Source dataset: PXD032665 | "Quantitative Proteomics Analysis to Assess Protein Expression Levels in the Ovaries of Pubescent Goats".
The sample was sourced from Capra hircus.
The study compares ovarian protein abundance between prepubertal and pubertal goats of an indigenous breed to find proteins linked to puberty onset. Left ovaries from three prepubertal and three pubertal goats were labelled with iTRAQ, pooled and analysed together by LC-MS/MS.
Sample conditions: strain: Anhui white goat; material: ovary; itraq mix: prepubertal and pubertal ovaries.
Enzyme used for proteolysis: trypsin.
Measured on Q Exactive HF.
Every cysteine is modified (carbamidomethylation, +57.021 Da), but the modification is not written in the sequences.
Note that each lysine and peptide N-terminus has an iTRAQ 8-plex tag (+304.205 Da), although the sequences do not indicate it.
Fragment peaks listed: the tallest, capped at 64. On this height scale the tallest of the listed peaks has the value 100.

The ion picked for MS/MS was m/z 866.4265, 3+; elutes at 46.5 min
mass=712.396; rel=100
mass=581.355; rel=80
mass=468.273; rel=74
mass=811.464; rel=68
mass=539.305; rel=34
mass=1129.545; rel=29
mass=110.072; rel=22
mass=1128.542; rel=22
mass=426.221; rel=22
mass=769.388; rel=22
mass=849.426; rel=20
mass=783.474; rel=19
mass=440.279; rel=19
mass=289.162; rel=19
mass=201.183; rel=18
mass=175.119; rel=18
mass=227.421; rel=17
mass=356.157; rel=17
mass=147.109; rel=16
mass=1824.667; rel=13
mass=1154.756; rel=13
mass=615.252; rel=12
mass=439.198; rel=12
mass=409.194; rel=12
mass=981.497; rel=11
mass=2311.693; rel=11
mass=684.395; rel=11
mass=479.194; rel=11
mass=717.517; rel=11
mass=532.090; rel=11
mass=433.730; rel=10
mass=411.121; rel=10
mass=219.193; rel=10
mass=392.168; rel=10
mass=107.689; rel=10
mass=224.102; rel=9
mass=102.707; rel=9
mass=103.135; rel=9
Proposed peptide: YIMVPSGNM(+15.99)GVFDPTEIHNR (secure, 99%)
Modified residues: oxidation on M9 | Elemental formula: C107[13C]7H177N30[15N]O34S2 | Calculated monoisotopic mass: 2596.2721 Da | Precursor error: -5.5 ppm | Bonds covered: 11 of 19 | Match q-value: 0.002 | Measured neutral mass: 2596.258 Da | Order taken from the database: P5-V11, F12-D13, T15-E16
Peak identities: 110.07: Imm-H, 175.12: y1, 289.16: y2, 356.16: internal-PSGN, 409.19: y3-NH3, 426.22: y3, 433.73: y7(2+), 440.28: a1, 468.27: b1, 539.31: y4, 581.36: b2, 684.40: a3, 712.40: b3, 769.39: y6, 783.47: a4, 811.46: b4, 849.43: y7-NH3, 1128.54: y9, 1129.55: y9 13C